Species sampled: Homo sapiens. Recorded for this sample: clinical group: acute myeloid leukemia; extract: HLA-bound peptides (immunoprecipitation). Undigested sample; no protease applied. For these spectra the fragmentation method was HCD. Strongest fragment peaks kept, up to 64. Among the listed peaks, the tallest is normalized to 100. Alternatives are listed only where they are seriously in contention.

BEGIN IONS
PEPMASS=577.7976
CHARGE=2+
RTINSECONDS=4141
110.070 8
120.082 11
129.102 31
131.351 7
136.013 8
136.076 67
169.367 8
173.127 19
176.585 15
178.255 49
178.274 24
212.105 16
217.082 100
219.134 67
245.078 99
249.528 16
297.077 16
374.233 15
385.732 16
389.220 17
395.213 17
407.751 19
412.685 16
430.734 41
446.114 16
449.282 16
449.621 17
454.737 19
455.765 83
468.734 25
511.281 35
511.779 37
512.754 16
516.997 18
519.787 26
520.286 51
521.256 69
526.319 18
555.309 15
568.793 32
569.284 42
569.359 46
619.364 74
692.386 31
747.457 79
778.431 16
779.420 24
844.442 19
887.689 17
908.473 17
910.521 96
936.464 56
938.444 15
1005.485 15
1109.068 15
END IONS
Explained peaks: 217.082 is a2, 245.078 is b2, 910.521 is y7, 455.765 is y7++, 747.457 is y6, 619.364 is y5, 136.076 is imm(Y), 219.134 is y2, 936.464 is b7, 520.286 is y8++, 569.284 is precursor-NH3++, 511.779 is y8-H2O++ M+1, 511.281 is y8-H2O++, 568.793 is precursor-H2O++, 468.734 is b7++, 908.473 is a7, 1005.485 is b8-H2O, 374.233 is y6++
Candidate sequences:
1. DEYKRLMSL | 0.99
PTMs: none; Theoretical neutral mass: 1153.5801 Da; Intensity explained: 56%; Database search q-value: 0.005; Protein match: Sarcosine dehydrogenase, mitochondrial (SARDH, Q9UL12); Species: Homo sapiens; Observed mass: 1153.581 Da; Stretches of unproven order: R5-M7, S8-L9